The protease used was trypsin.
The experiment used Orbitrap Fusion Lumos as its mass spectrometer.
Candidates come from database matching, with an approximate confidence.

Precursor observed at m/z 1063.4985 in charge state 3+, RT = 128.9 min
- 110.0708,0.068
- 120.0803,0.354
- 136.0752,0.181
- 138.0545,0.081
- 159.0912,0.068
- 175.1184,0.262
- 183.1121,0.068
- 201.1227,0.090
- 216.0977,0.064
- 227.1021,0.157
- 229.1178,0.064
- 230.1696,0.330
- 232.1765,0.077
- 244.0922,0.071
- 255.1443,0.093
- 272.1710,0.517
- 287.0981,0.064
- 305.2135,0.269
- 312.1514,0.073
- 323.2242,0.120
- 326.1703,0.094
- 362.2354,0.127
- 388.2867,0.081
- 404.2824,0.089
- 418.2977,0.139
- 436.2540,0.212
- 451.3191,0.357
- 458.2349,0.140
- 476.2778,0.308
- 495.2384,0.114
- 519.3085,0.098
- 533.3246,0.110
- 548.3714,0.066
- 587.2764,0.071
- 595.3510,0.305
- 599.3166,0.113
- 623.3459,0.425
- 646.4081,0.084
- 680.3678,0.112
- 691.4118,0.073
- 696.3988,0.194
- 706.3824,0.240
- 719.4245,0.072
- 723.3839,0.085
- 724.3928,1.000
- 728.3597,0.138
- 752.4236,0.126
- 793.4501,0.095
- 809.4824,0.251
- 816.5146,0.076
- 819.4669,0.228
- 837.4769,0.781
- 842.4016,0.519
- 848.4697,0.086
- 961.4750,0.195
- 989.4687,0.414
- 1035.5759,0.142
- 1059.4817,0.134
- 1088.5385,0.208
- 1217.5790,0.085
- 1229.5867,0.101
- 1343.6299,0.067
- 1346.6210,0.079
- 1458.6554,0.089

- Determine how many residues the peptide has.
  The peptide has 25 residues.

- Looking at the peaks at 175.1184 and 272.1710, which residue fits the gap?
  The gap amounts to 97.0526; the matching residue is proline (P) at residue mass 97.0528.

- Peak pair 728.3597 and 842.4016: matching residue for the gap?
  It works out to 114.0419, which fits asparagine (N) (residue mass 114.0429).

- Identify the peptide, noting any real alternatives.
  [+304.2071]-MYENFVEEVDAVDNGISQWAEGEPR
ID confidence: very strong, 99%
Other possibilities: -

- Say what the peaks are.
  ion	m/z
immonium F	120.08
immonium Y	136.08
immonium W	159.09
y1	175.12
y2-NH3	255.14
y2	272.17
int. DNG	287.10
tag ion	305.21
b1	436.25
y4	458.23
y5	587.28
b2	599.32
b3	728.36
b4	842.40
a5	961.48
b5	989.47
y9	1059.48
b6	1088.54
b7	1217.58
y11	1229.59
y12	1343.63
b8	1346.62
y13	1458.66

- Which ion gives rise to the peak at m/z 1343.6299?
  It is y12 at m/z 1343.6299: the last 12 residues (NGISQWAEGEPR), charge 1+.

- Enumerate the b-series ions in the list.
  b1, b2, b3, b4, b5, b6, b7 and b8.